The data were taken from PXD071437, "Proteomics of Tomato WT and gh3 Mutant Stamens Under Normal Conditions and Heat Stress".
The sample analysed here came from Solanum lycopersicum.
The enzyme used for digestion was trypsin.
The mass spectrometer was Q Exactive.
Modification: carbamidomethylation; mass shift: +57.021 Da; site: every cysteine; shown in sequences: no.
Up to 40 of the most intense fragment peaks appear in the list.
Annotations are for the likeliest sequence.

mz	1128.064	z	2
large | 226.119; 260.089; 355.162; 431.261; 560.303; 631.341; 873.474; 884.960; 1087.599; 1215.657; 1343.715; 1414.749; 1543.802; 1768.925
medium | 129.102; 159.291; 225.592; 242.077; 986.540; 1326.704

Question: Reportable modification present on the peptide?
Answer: No.

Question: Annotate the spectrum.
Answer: 129.102 = y1-H2O | 226.119 = int PQ | 242.077 = b3-H2O | 260.089 = b3 | 355.162 = b4-H2O | 431.261 = y4 | 560.303 = y5 | 631.341 = y6 | 873.474 = y8 | 884.960 = y16 2+ | 986.540 = y9 | 1087.599 = y10 | 1215.657 = y11 | 1326.704 = y12-NH3 | 1343.715 = y12 | 1414.749 = y13 | 1543.802 = y14 | 1768.925 = y16

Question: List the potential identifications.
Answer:
  GSDINPQEAQQTLEIAEANVK, very strong

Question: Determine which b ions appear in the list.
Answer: b3.

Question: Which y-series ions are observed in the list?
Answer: y4, y5, y6, y8, y9, y10, y11, y12, y13, y14 and y16.

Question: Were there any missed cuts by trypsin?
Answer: No site was missed.